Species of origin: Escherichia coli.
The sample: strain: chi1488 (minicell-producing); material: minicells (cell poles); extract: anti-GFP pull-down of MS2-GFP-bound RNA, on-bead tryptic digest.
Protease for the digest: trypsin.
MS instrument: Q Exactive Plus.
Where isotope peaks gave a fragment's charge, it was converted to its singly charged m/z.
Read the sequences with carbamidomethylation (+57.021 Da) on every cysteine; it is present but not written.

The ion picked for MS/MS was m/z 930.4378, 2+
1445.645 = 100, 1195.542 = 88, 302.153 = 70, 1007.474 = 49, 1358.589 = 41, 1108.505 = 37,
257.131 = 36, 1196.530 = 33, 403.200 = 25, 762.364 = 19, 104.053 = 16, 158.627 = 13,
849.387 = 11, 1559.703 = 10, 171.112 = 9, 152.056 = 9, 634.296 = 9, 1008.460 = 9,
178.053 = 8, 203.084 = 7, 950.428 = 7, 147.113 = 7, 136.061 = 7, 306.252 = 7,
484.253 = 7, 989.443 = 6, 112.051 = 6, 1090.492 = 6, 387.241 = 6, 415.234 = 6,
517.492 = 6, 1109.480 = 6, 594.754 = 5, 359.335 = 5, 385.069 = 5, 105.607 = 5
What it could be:
  VAMLSYSTGTSGAGSDVEK (firm, 99%)
PTMs: none
Molecular formula: C77H126N20O31S
Calculated monoisotopic mass: 1858.8619 Da
Precursor mass error: -0.4 ppm
Explained intensity: 76%
Source protein: Phosphate acetyltransferase (pta, P0A9M8)
Position in protein: 586-604
Organism: Escherichia coli
Peak annotations: imm(M) at 104.053; y1 at 147.113; b2 at 171.112; internal-AM at 203.084; b3 at 302.153; a4 at 387.241; internal-AMLS at 403.200; b4 at 415.234; b5-H2O at 484.253; y6 at 634.296; y8 at 762.364; y9 at 849.387; y10 at 950.428; y11-H2O at 989.443; y11 at 1007.474; y12-H2O at 1090.492; y12 at 1108.505; y13 at 1195.542; y14 at 1358.589; y15 at 1445.645